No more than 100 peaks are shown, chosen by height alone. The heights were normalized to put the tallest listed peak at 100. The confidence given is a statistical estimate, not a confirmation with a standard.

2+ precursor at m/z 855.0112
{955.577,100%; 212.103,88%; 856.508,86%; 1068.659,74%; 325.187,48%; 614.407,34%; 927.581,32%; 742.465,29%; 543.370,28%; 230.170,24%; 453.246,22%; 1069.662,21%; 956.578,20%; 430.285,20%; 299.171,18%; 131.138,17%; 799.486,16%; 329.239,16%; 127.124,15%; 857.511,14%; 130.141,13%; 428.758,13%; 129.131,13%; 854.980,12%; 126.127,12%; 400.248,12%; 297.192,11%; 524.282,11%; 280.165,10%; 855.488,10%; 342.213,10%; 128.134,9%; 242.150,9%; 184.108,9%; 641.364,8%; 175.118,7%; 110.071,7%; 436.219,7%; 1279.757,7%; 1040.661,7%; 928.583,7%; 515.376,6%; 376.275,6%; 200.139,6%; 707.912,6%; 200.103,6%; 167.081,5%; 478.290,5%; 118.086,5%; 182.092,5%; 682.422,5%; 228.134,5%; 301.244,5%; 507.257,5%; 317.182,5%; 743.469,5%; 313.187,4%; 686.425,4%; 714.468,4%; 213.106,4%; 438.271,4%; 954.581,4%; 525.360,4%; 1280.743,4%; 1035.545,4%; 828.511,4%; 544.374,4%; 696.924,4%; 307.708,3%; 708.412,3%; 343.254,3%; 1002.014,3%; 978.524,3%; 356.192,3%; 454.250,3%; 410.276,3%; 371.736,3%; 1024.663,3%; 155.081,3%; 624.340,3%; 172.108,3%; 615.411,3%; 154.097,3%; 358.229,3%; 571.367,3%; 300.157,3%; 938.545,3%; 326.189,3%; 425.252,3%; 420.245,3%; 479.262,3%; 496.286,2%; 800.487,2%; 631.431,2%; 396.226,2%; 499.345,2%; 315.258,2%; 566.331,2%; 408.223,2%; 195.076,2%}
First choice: [TMT6plex]-VTIAQGGVLPNIQAV
Certainty: secure
Mods: a TMT 6/10/11-plex tag on the N-terminus; Elemental formula: C74[13C]4H134N19[15N]O22; Precursor mass error: -0.4 ppm; Share of listed intensity explained: 72%; Bonds covered: 11 of 14; Specificity: one end was not made by the enzyme
Identified fragments: 118.086 = y(1), 126.127 = reporter, 127.124 = reporter, 128.134 = reporter, 129.131 = reporter, 130.141 = reporter, 131.138 = reporter, 172.108 = internal AQ-CO, 184.108 = internal PN-CO, 200.103 = internal AQ, 200.139 = internal NI-CO, 212.103 = internal PN, 213.106 = internal PN iso1, 228.134 = internal NI, 230.170 = tag ion, 242.150 = internal IQ, 299.171 = y(3)-H2O, 300.157 = y(3)-NH3, 301.244 = a(1), 313.187 = internal IAQ, 317.182 = y(3), 325.187 = internal LPN, 326.189 = internal LPN iso1, 329.239 = b(1), 356.192 = internal NIQ, 430.285 = b(2), 438.271 = internal LPNI, 453.246 = internal PNIQ, 454.250 = internal PNIQ iso1, 515.376 = a(3), 524.282 = internal PNIQA, 525.360 = b(3)-H2O, 543.370 = b(3), 544.374 = b(3) iso1, 614.407 = b(4), 615.411 = b(4) iso1, 624.340 = y(6)-NH3, 641.364 = y(6), 714.468 = a(5), 742.465 = b(5), 743.469 = b(5) iso1, 799.486 = b(6), 800.487 = b(6) iso1, 927.581 = a(8), 928.583 = a(8) iso1, 938.545 = b(8)-NH3, 955.577 = b(8), 956.578 = b(8) iso1, 1040.661 = a(9), 1068.659 = b(9), 1069.662 = b(9) iso1, 1279.757 = b(11)

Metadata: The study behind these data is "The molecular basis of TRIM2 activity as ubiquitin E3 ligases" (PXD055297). Species in the dataset: Homo sapiens and Mus musculus. Experimental condition: method: TMT isobaric labelling, high pH reversed-phase fractionation, nanoLC-MS/MS DDA; fraction: fraction 3. The peptides come from proteins digested with trypsin. Fragmentation: HCD.